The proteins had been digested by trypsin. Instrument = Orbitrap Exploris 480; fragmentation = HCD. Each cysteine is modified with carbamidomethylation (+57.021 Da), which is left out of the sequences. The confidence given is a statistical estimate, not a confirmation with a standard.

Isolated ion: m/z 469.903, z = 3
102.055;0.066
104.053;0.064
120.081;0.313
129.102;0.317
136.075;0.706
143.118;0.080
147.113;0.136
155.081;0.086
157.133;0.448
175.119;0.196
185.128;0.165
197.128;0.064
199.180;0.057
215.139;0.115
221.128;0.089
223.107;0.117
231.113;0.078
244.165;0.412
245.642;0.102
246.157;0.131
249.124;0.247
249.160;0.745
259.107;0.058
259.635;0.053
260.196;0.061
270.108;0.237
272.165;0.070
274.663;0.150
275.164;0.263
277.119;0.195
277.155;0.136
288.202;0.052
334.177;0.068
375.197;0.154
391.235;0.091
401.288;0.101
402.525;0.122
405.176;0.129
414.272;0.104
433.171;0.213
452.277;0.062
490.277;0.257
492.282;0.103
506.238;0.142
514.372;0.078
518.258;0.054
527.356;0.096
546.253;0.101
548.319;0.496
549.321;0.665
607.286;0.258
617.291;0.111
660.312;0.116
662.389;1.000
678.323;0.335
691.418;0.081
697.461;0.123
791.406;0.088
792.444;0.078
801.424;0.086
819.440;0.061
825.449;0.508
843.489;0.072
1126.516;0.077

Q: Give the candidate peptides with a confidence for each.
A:
  ALPGDYIATMEAR (confident, 99%)

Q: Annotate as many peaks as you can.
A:
| m/z | ion |
|---|---|
| 102.055 | immonium E |
| 104.053 | immonium M |
| 136.075 | immonium Y |
| 157.133 | a2 |
| 175.119 | y1 |
| 185.128 | b2 |
| 246.157 | y2 |
| 270.108 | int(PGD) |
| 375.197 | y3 |
| 433.171 | int(PGDY) |
| 506.238 | y4 |
| 546.253 | int(PGDYI) |
| 607.286 | y5 |
| 617.291 | b6 |
| 660.312 | y6-H2O |
| 678.323 | y6 |
| 791.406 | y7 |
| 1126.516 | y10 |
Another precursor seems to contribute: IYGITFPK, charge 2, m/z 469.77; its peaks: y1 147.113, y2 244.165, b2 277.155, b3 334.177, y3 391.235, y4 492.282, y6 662.389, y7 825.449